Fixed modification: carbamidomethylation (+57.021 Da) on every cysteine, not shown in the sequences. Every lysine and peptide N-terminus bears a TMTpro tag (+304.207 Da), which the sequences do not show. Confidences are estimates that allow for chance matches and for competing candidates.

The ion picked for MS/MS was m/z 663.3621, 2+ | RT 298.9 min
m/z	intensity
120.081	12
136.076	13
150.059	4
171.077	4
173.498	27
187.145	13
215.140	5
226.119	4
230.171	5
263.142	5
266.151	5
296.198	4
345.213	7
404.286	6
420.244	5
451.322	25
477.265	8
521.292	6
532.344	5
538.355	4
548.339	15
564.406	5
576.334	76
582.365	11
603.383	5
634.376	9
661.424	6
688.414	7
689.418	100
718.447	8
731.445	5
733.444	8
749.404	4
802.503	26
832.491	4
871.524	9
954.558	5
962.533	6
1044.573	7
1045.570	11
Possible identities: {"DGVILCTLM": "99%"}
Modifications: only the fixed ones
Formula: C51[13C]7H101N11[15N]2O17S2
Theoretical neutral mass: 1324.7055 Da
Precursor mass error: +3.1 ppm
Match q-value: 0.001
Protein match: Calponin-2 (Cnn2, Q08093)
Residues: 56-64
What each peak is: y1 = 150.059, internal TL-CO = 187.145, internal TL = 215.140, y2 = 263.142, b1 = 420.244, b2 = 477.265, a3 = 548.339, b3 = 576.334, a4 = 661.424, b4 = 689.418, b5 = 802.503, b6 = 962.533, b7-H2O = 1045.570

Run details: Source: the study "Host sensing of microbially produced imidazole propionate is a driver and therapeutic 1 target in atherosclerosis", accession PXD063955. Source organism: Mus musculus. Digestion enzyme: trypsin. Recorded with HCD fragmentation (instrument: Orbitrap Fusion).